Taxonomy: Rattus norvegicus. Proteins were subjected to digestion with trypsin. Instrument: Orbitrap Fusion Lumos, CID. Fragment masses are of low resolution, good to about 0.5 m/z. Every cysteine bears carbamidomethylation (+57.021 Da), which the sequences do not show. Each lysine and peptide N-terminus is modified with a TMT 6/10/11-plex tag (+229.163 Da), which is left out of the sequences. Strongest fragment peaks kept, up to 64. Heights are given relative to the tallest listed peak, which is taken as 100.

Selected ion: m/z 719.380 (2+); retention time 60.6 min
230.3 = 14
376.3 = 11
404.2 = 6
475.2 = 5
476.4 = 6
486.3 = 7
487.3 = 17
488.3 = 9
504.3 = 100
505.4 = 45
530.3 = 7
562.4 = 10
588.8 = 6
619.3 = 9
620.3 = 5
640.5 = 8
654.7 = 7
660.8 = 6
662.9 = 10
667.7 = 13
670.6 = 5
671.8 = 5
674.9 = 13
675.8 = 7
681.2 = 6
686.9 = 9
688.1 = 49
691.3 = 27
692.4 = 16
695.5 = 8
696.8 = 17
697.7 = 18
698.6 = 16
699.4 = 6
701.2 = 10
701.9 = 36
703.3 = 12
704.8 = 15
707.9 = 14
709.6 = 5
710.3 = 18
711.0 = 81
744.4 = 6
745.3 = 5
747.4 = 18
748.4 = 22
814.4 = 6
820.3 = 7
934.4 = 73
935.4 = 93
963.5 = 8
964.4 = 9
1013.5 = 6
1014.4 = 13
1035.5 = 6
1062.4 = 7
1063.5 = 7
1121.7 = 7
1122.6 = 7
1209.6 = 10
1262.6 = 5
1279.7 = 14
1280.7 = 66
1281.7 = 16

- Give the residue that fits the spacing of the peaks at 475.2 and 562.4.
  The gap is 87.2, which matches serine (S), residue mass 87.0.

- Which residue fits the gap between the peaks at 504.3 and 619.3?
  Measured gap 115.0 versus residue mass 115.0: a match to aspartate (D).

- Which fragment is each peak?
  376.3	y1 or a2
404.2	b2
475.2	b3
486.3	y2-H2O
487.3	y2-NH3
504.3	y2
505.4	y2 isotope
562.4	b4
619.3	y3
691.3	b5
710.3	precursor-H2O++
747.4	y5
748.4	b6
934.4	b8
963.5	y7
1062.4	b9
1121.7	y9

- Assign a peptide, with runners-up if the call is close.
  SSASEGADQK
Chance of being right: 99%
Alternatives: none in contention